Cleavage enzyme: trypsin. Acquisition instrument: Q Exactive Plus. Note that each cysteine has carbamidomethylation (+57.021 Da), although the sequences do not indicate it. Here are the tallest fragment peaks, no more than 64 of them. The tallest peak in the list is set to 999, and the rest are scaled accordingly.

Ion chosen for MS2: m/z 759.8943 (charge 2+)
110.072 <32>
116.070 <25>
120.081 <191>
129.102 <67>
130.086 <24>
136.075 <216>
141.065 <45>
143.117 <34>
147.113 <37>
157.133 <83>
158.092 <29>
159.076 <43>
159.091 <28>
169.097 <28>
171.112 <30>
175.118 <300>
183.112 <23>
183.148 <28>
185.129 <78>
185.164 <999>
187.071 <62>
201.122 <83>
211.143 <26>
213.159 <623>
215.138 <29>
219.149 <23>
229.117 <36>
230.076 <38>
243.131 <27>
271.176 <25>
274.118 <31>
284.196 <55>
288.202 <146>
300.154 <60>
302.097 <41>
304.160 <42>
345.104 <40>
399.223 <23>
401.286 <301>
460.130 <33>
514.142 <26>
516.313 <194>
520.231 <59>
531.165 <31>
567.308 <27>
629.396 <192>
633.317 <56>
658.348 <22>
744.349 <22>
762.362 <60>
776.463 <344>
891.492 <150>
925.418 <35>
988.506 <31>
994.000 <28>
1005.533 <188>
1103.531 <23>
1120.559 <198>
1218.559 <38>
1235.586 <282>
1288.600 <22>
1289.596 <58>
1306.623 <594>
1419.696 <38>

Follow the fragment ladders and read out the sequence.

Precursor: m/z 759.8943; charge: 2+; neutral mass: 1517.774 Da.

y ions, from the C-terminus, starting at water plus a proton (19.018):
y1 175.118: +156.100 = R
y2 288.202: +113.084 = L/I
y3 401.286: +113.084 = L/I
y4 516.313: +115.027 = D
y5 629.396: +113.083 = L/I
y6 776.463: +147.067 = F
y7 891.492: +115.029 = D
y8 1005.533: +114.041 = N
y9 1120.559: +115.026 = D
y10 1235.586: +115.027 = D
y11 1306.623: +71.037 = A
y12 1419.696: +113.073 = L/I
Going from the last y ion to the whole peptide (MH+): 99.09 = V

b-ion series, N-terminus onward, starting at 1.007 (a proton):
b2 213.159: +212.152 = possibly L/I + V (order not shown)
b3 284.196: +71.037 = A
b4 399.223: +115.027 = D

Match = VLADDNDFLDILR, mass (calc.) = 1517.773 Da. The mass differences alone cannot distinguish L from I.

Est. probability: 99%
Assigned peaks:
175.118	y1
288.202	y2
401.286	y3
516.313	y4
629.396	y5
776.463	y6
891.492	y7
1005.533	y8
1120.559	y9
1235.586	y10
1306.623	y11
1419.696	y12
213.159	b2
284.196	b3
399.223	b4
158.092	y1-NH3
271.176	y2-NH3
988.506	y8-NH3
1103.531	y9-NH3
1218.559	y10-NH3
1288.600	y11-H2O
1289.596	y11-NH3
185.164	a2
157.133	internal LA-CO
159.076	internal AD-CO
185.129	internal LA
187.071	internal AD
201.122	internal LD-CO
229.117	internal LD
230.076	internal DN
300.154	internal LAD
302.097	internal ADD
345.104	internal DDN
460.130	internal DDND
120.081	immonium F